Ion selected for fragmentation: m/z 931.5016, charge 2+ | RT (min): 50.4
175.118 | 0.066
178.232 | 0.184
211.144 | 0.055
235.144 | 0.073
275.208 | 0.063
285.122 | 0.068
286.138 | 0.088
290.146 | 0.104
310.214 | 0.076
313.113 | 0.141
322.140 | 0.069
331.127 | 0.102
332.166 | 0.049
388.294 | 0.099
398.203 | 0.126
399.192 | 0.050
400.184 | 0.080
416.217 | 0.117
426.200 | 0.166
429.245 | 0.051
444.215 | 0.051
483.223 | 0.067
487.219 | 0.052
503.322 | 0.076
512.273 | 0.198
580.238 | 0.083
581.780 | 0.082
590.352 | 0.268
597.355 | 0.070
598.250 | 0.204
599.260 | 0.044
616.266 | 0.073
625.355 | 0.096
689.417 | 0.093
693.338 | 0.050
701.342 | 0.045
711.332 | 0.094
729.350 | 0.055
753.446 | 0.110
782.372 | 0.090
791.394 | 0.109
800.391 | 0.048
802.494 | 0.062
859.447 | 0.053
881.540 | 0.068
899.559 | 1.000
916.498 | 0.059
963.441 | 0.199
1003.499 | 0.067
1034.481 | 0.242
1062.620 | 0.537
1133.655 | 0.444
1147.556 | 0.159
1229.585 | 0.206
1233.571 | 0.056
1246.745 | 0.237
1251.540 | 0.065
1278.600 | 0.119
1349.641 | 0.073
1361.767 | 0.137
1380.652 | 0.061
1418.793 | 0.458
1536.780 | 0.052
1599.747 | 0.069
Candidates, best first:
- ESGGLGDLAYPLVSDLKK [99%]
Modified residues: none
Precursor error: +2.9 ppm
Backbone bonds with an ion: 13 of 17
Protein match: Putative peroxiredoxin ycf42 (ORF199, M9PQP2)
Position in protein: 94-111
Observed mass: 1860.989 Da
Fragment annotation:
- 275.208: y2
- 388.294: y3
- 503.322: y4
- 590.352: y5
- 689.417: y6
- 802.494: y7
- 899.559: y8
- 1062.620: y9
- 1133.655: y10
- 1246.745: y11
- 1361.767: y12
- 1418.793: y13
- 331.127: b4
- 444.215: b5
- 616.266: b7
- 729.350: b8
- 800.391: b9
- 963.441: b10
- 881.540: y8-H2O
- 313.113: b4-H2O
- 426.200: b5-H2O
- 483.223: b6-H2O
- 598.250: b7-H2O
- 711.332: b8-H2O
- 782.372: b9-H2O
- 416.217: a5
- 211.144: internal PL
- 286.138: internal LGD
- 310.214: internal PLV
- 512.273: internal PLVSD
- 625.355: internal PLVSDL
Likely interfering peptide: YVSYAMIAGDSSVLDDR [z=2] - y1 175.118, y2 290.146, y7 791.394, y10 1034.481, y11 1147.556, y12 1278.600, y13 1349.641, y15 1599.747

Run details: In terms of species, the sample is from Pyropia haitanensis. Sample details: material: thalli; treatment: desiccation to 5% relative water content. The proteins were cleaved with trypsin. The measurements used Orbitrap Fusion Lumos as the mass spectrometer and HCD for fragmentation.